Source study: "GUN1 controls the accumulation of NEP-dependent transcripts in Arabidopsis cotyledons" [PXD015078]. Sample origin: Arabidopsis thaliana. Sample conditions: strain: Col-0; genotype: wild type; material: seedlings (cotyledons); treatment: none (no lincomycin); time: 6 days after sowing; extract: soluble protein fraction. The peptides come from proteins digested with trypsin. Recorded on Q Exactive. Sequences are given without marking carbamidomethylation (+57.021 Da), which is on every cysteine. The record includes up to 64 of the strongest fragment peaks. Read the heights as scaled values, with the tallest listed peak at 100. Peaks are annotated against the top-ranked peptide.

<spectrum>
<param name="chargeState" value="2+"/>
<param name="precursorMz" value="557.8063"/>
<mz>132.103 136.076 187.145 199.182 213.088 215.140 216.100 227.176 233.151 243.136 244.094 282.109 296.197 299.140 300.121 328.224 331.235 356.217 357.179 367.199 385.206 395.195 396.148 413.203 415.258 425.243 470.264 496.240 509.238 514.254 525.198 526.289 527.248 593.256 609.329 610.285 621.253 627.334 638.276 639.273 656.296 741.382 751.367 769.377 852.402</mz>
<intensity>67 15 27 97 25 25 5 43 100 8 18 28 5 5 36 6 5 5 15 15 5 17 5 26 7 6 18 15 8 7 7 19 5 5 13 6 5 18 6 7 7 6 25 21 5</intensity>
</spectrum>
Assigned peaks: 132.103 -> y1; 233.151 -> y2; 227.176 -> b2; 356.217 -> b3; 470.264 -> b4; 769.377 -> b7; 215.140 -> y2-H2O; 415.258 -> y4-H2O; 627.334 -> y6-H2O; 741.382 -> y7-H2O; 751.367 -> b7-H2O; 199.182 -> a2; 328.224 -> a3; 213.088 -> int PD; 216.100 -> int EN-CO; 243.136 -> int IE; 244.094 -> int EN; 282.109 -> int PDS-H2O; 300.121 -> int PDS; 357.179 -> int IEN; 413.203 -> int PDSL; 514.254 -> int PDSLT
Suggested sequence: IIENPDSLTL
Certainty: secure, 99%
Lower-ranked matches: nothing close
Modified residues: none; Calculated monoisotopic mass: 1113.5918 Da; Precursor neutral mass: 1113.598 Da; Order taken from the database: P5-S7